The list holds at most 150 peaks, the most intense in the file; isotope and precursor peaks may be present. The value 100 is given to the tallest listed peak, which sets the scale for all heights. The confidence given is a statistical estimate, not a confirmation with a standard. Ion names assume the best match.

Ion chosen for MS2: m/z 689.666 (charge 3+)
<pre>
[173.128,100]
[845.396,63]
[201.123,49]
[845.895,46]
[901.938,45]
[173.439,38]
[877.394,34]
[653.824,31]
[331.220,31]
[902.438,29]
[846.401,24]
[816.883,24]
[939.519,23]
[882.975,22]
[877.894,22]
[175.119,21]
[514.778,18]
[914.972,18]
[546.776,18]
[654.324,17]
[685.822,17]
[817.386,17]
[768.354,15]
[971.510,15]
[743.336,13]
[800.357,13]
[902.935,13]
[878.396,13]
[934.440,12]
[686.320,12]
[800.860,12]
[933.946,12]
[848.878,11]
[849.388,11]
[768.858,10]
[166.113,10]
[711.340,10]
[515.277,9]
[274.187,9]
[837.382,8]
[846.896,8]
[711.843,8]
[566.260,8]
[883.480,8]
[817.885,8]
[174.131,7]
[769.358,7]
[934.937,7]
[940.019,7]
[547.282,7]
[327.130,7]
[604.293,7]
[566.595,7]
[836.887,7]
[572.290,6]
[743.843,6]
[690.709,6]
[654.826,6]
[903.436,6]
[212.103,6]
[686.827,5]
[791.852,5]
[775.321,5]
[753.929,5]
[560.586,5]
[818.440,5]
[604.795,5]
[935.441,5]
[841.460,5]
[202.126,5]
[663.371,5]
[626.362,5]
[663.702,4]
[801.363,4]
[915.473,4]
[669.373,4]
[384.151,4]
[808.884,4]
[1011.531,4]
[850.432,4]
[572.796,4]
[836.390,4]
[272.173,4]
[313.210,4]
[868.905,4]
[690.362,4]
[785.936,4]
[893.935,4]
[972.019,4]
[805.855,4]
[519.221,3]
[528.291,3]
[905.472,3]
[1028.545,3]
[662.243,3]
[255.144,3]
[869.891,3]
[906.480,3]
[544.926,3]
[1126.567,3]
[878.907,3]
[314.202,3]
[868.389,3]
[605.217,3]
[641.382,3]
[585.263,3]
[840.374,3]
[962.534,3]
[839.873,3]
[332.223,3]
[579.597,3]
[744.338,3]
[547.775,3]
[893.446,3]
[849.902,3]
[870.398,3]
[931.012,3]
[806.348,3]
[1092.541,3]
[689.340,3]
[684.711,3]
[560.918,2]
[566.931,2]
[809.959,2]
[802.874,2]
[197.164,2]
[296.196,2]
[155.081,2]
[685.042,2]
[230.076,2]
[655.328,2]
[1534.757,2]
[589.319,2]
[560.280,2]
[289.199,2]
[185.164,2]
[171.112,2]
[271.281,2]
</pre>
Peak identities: y1 at 175.119, y2 at 331.220, y2(2+) at 166.113, y9 at 1092.541, y9(2+) at 546.776, y10(2+) at 604.293, y11(2+) at 685.822, y12(2+) at 743.336, y13(2+) at 800.357, y14(2+) at 848.878, y15(2+) at 877.394, y15(3+) at 585.263, b2 at 201.123, y2-18 at 313.210, y4-17 at 528.291, y7-17 at 841.460, y9-64 at 1028.545, y9-64(2+) at 514.778, y10-64(2+) at 572.290, y11-64(2+) at 653.824, y12-64(2+) at 711.340, y13-64(2+) at 768.354, y14-64(2+) at 816.883, y14-18(2+) at 839.873, y15-64(2+) at 845.396, y15-18(2+) at 868.389, b3-18 at 296.196, a2 at 173.128, internal GP at 155.081, internal IG at 171.112, internal PN at 212.103, internal ND at 230.076, internal PND at 327.130, internal GPND at 384.151, internal PNDYD at 605.217, a2 M+1 at 174.131, b2 M+1 at 202.126, y2 M+1 at 332.223, y9-64(2+) M+1 at 515.277, y9(2+) M+1 at 547.282, y10-64(2+) M+1 at 572.796, y10(2+) M+1 at 604.795, y11-64(2+) M+1 at 654.324, y11-64(2+) M+2 at 654.826, y11-64(2+) M+3 at 655.328, y11(2+) M+1 at 686.320, y11(2+) M+2 at 686.827, y12-64(2+) M+1 at 711.843, y12(2+) M+1 at 743.843, y12(2+) M+2 at 744.338, y13-64(2+) M+1 at 768.858, y13-64(2+) M+2 at 769.358, y13(2+) M+1 at 800.860, y13(2+) M+2 at 801.363, y14-64(2+) M+1 at 817.386, y14-64(2+) M+2 at 817.885, y14-18(2+) M+1 at 840.374, y15-64(2+) M+1 at 845.895, y15-64(2+) M+2 at 846.401, y15-64(2+) M+3 at 846.896, y15(2+) M+1 at 877.894, y15(2+) M+2 at 878.396
Suggested sequence: TVIGPNDYDSM(ox)AEIVDRR (prob. 99%)
Formula: C86H139N25O32S; Monoisotopic mass: 2065.9739 Da; Matched intensity: 62%; Bond coverage: 10 of 17; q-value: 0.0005; Residues the ladder does not order: T1-V2, S10-D16

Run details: Sample source (organism): Clostridioides difficile 630. Sample conditions: strain: 630; material: cell lysate; extract: RNA-bait pull-down eluate (streptavidin beads). The protein sample was treated with trypsin for digestion. Fragmentation was carried out by HCD, with Orbitrap Fusion as the instrument.